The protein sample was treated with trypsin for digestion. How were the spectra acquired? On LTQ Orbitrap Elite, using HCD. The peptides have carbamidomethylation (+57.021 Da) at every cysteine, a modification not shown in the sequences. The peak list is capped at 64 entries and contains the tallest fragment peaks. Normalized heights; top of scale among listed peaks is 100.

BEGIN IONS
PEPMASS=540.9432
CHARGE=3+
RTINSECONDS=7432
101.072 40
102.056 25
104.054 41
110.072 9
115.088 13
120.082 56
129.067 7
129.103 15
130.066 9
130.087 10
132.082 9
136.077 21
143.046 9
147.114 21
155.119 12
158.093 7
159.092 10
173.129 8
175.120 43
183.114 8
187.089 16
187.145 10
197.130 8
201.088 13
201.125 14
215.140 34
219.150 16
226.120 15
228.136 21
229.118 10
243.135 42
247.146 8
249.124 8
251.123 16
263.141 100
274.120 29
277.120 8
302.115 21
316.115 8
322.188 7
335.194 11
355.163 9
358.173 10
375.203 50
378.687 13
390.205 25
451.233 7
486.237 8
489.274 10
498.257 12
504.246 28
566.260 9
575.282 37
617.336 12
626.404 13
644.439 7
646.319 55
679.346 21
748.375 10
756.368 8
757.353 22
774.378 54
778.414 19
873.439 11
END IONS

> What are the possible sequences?
IEFVQMVQAAEAER [near certain, 99%]

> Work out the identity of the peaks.
y1 (175.120), y3 (375.203), y4 (504.246), y5 (575.282), y6 (646.319), y7 (774.378), b2 (243.135), b3 (390.205), b4 (489.274), b5 (617.336), b6 (748.375), y1-NH3 (158.093), y3-NH3 (358.173), y4-H2O (486.237), y7-H2O (756.368), y7-NH3 (757.353), y7-H2O^2 (378.687), a2 (215.140), int(AE) (201.088), int(FV-CO) (219.150), int(VQ) (228.136), int(FV) (247.146), int(EF-CO) (249.124), int(EF) (277.120), Imm-Q (101.072), Imm-E (102.056), Imm-M (104.054), Imm-F (120.082)

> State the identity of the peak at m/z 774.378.
The signal at m/z 774.378 is annotated y7: the last 7 residues (QAAEAER), charge 1+.

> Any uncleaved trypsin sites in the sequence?
There are none.